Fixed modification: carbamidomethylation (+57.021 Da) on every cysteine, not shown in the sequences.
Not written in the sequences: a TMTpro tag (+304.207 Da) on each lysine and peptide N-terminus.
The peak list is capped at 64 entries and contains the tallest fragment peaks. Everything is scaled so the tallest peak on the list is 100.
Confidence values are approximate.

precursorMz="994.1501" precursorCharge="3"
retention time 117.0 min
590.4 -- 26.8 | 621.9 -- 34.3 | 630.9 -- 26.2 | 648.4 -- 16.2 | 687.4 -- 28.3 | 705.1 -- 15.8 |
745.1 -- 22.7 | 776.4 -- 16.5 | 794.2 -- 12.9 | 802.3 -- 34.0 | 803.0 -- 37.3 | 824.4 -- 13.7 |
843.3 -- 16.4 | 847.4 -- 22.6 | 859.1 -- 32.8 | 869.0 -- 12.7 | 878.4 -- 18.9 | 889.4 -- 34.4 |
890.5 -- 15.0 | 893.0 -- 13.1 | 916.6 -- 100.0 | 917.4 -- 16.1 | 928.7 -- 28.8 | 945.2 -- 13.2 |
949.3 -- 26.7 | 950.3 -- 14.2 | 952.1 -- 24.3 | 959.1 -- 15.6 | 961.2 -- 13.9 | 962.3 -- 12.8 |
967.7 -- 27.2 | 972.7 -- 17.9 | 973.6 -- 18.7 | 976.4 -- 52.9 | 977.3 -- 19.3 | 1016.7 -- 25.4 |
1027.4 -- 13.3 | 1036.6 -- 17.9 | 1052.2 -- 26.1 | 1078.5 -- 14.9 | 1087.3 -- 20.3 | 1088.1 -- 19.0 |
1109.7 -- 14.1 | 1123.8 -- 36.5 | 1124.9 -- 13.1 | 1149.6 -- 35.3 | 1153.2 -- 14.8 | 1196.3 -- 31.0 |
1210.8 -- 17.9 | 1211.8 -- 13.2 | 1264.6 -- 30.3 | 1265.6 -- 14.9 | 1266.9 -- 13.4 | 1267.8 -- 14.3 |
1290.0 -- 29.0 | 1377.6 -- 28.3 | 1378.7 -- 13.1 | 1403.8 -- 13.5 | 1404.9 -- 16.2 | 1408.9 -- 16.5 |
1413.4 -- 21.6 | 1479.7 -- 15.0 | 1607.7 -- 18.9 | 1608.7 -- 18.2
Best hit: AVDWIFSHIDDLDAEAAMDISEGR (99%)
Error: +1.3 ppm | Intensity explained: 55% | Order taken from the database: A1-D3, A17-M18, I20-G23
Fragment annotation: b(13)++ at 916.6, b(7) at 1123.8, y(11) at 1149.6, b(5) at 889.4, b(11)++ at 802.3, b(12)++ at 859.1, y(21)++ at 1196.3, y(12) at 1264.6, b(9)++ at 687.4, y(13) at 1377.6, b(3) at 590.4, y(9) at 949.3, b(8)++ at 630.9, b(16)++ at 1052.2, b(15)++ at 1016.7, b(14)++ at 952.1, b(10)++ at 745.1, y(15) at 1607.7, y(8) at 878.4, y(15) 13C at 1608.7, b(6) at 1036.6, b(19)++ at 1210.8, b(4) at 776.4, b(5) 13C at 890.5, y(10) at 1078.5, y(12) 13C at 1265.6, b(18)++ at 1153.2, y(9) 13C at 950.3, b(23)++ at 1403.8, b(7) 13C at 1124.9, y(13) 13C at 1378.7

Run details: Sample from Homo sapiens. Recorded for this sample: material: retina (macular punch inferior to fovea); mixed in multiplex: post-mortem interval 12 h and 18 h, 7 donors; fraction: high pH fraction 26% acetonitrile. Enzymatic digestion was performed using trypsin. Spectra from Orbitrap Eclipse, fragmentation method CID. Low-resolution MS/MS; allow 0.5 m/z on fragment masses.